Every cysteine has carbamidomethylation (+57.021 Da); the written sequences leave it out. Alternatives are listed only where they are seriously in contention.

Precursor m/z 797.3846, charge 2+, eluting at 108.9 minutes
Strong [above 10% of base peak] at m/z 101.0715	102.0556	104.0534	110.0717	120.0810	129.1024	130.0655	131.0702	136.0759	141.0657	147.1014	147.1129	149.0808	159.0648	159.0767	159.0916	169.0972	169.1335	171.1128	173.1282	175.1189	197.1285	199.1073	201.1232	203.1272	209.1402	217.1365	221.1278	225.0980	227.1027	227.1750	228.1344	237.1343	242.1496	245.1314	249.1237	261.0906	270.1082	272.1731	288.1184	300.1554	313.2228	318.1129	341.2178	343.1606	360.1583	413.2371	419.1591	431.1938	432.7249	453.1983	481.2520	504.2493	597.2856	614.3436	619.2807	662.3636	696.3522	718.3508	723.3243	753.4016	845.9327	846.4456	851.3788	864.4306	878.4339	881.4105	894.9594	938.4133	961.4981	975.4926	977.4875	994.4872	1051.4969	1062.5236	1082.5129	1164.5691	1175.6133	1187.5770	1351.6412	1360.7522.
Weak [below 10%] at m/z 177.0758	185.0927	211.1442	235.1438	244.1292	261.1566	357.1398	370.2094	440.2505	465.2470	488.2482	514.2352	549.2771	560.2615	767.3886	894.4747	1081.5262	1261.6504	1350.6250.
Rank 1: GTEMLSPSELCTLR - very strong, 99%
Mods: only the fixed ones; Error: +0.5 ppm; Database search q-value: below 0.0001; Protein match: Uncharacterized protein (CHLRE_06g270800v5, A0A2K3DNB3); Measured neutral mass: 1592.755 Da; Order not shown by the fragments: G1-T2, S8-E9, C11-L13
Peak labels: 102.06 (imm. E), 104.05 (imm. M), 141.07 (b2-H2O), 159.08 (b2), 175.12 (y1), 270.11 (b3-H2O), 288.12 (b3), 419.16 (b4), 488.25 (y8++), 514.24 (b5-H2O), 549.28 (y4), 619.28 (b6), 662.36 (y5), 718.35 (y12++), 878.43 (y7), 975.49 (y8), 1062.52 (y9), 1175.61 (y10)

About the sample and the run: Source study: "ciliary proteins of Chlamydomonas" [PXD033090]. Species of origin: Chlamydomonas reinhardtii. Conditions of this sample: strain: 21gr (CC-1690, mt+); genotype: wild type; material: cilia. Enzymatic digestion was performed using trypsin. Acquisition details: instrument Q Exactive HF, fragmentation HCD.